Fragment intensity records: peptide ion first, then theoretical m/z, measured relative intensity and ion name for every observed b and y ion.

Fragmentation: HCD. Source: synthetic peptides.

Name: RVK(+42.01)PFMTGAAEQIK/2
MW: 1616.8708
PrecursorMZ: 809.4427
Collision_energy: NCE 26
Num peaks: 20
147.113 44 y1
260.197 46 y2
388.255 15 y3
426.282 38 b3
480.260 7 b8(2+)
515.779 45 b9(2+)
517.298 11 y4
551.297 33 b10(2+)
588.335 11 y5
615.819 14 b11(2+)
679.848 13 b12(2+)
736.390 28 b13(2+)
801.444 100 b6
902.492 11 b7
959.513 14 b8
1030.550 41 b9
1101.587 34 b10
1230.630 71 b11
1358.688 72 b12
1471.773 35 b13

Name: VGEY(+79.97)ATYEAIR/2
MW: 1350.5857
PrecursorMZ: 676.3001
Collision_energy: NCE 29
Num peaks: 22
157.097 25 b2
175.119 27 y1
286.140 24 b3
288.203 17 y2
359.240 46 y3
488.283 50 y4
529.169 25 b4
533.734 1 y8(2+)
598.255 24 y9(2+)
600.207 11 b5
626.766 86 y10(2+)
651.346 84 y5
701.254 5 b6
752.394 100 y6
823.431 93 y7
864.318 2 b7
993.360 1 b8
1064.397 3 b9
1066.460 92 y8
1177.481 10 b10
1195.503 10 y9
1252.525 43 y10

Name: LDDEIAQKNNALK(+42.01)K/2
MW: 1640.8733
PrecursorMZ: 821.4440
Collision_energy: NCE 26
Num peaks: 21
147.113 18 y1
317.218 72 y2
344.145 16 b3
430.302 11 y3
473.188 77 b4
528.812 10 y9(2+)
585.354 19 y10(2+)
586.272 20 b5
649.875 31 y11(2+)
707.388 75 y12(2+)
729.425 36 y6
748.391 25 b13(2+)
764.902 26 y13(2+)
785.368 11 b7
857.520 41 y7
985.579 37 y8
1056.616 100 y9
1141.548 10 b10
1212.585 9 b11
1325.670 31 b12
1495.775 8 b13

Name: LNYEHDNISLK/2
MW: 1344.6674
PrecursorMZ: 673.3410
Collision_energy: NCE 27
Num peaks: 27
147.113 41 y1
228.134 82 b2
260.197 23 y2
347.229 35 y3
391.198 23 b3
413.725 21 y7(2+)
443.688 2 b7(2+)
460.313 6 y4
478.246 6 y8(2+)
500.230 2 b8(2+)
520.240 10 b4
543.746 5 b9(2+)
559.777 100 y9(2+)
574.356 18 y5
600.288 7 b10(2+)
616.799 93 y10(2+)
657.299 12 b5
689.383 31 y6
772.326 15 b6
826.442 63 y7
886.369 13 b7
955.484 37 y8
999.453 19 b8
1086.485 14 b9
1118.548 37 y9
1199.569 10 b10
1232.591 4 y10

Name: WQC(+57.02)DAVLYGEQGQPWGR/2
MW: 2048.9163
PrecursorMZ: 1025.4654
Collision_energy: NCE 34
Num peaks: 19
175.119 16 y1
232.140 20 y2
315.145 36 b2
515.273 86 y4
590.203 8 b4
643.331 4 y5
661.240 6 b5
700.353 24 y6
760.308 3 b6
828.411 24 y7
873.392 2 b7
957.454 12 y8
1014.475 92 y9
1177.538 96 y10
1290.623 100 y11
1389.691 25 y12
1460.728 17 y13
1575.755 15 y14
1735.786 21 y15

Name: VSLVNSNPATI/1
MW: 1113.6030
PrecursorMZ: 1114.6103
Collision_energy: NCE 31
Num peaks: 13
187.108 6 b2
233.150 20 y2
300.192 40 b3
304.187 5 y3
399.260 25 b4
401.239 100 y4
513.303 15 b5
515.282 15 y5
600.335 16 b6
714.378 28 b7
716.357 3 y7
882.468 3 b9
983.516 3 b10

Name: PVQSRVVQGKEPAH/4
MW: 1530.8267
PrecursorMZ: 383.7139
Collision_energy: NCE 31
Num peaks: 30
156.077 100 y1
162.587 4 y3(2+)
197.128 8 b2
227.114 13 y2
284.664 6 b5(2+)
291.156 2 y5(2+)
319.666 2 y6(2+)
324.167 28 y3
334.198 6 b6(2+)
403.223 2 y11(3+)
403.563 2 b11(3+)
435.914 2 b12(3+)
445.909 9 y12(3+)
447.761 3 b8(2+)
453.209 5 y4
459.593 2 b13(3+)
476.272 2 b9(2+)
478.932 13 y13(3+)
482.764 1 y9(2+)
540.320 1 b10(2+)
568.320 2 b5
581.304 2 y5
604.331 9 y11(2+)
604.841 9 b11(2+)
638.326 6 y6
667.389 2 b6
668.360 9 y12(2+)
766.457 2 b7
894.516 1 b8
951.537 1 b9